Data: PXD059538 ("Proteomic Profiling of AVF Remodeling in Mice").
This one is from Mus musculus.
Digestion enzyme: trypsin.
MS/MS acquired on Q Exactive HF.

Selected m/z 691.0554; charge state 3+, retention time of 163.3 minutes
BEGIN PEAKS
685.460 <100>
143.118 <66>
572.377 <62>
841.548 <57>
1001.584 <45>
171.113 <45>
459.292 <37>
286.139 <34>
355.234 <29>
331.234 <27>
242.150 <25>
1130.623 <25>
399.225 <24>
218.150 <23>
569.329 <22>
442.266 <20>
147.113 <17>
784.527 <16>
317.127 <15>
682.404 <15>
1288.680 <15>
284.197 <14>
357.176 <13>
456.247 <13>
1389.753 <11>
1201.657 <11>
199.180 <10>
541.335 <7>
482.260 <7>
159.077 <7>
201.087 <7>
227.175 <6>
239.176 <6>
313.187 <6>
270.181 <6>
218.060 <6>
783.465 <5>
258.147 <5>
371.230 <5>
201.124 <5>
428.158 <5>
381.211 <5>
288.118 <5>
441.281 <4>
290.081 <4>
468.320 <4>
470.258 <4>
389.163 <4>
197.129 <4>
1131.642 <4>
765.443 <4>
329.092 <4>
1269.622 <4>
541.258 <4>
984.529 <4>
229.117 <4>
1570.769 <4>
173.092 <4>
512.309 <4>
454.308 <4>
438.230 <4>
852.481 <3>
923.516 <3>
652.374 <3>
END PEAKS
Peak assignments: y1 +K 147.113; y2 +A 218.150; y3 +L 331.234; y4 +Q 459.292; y5 +L 572.377; y6 +L 685.460; y7 +V 784.527; y8 +G 841.548; y9 +C(cam) 1001.584; y10 +E 1130.623; y11 +A 1201.657; y12 +S 1288.680; y13 +T 1389.753; b2 +AV 171.113; b3 +L 284.197; b4 +D 399.225; b5 +G 456.247; b6 +L 569.329; b7 +L 682.404; b8 +T 783.465; y2-17 201.124; y4-18 441.281; y4-17 442.266; b4-18 381.211; b5-18 438.230; b8-18 765.443; b9-18 852.481; b10-18 923.516; b13-18 1269.622; a2 143.118; a4 371.230; a6 541.335; int SA 159.077; int AE-28 173.092; int LL-28 199.180; int AE 201.087; int C(cam)G 218.060; int LL 227.175; int LD 229.117; int LQ 242.150; int GVL 270.181; int LDG 286.139; int SAE 288.118; int EC(cam) 290.081; int QLA 313.187; int C(cam)GV 317.127; int LLQ 355.234; int TSAE 389.163; int LLQL 468.320
Suggested sequence: AVLDGLLTSAEC(cam)GVLLQLAK
Confidence in the match: confident, 99%
Modifications: carbamidomethylation on C12; Elemental formula: C91H159N23O29S; Precursor mass error: +2.4 ppm; Explained intensity: 92%; Bond coverage: 18 of 19; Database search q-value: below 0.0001; Source protein: Prolyl 3-hydroxylase 3 (P3h3, Q8CG70); Organism: Mus musculus; Precursor neutral mass: 2070.144 Da; Stretches of unproven order: A1-V2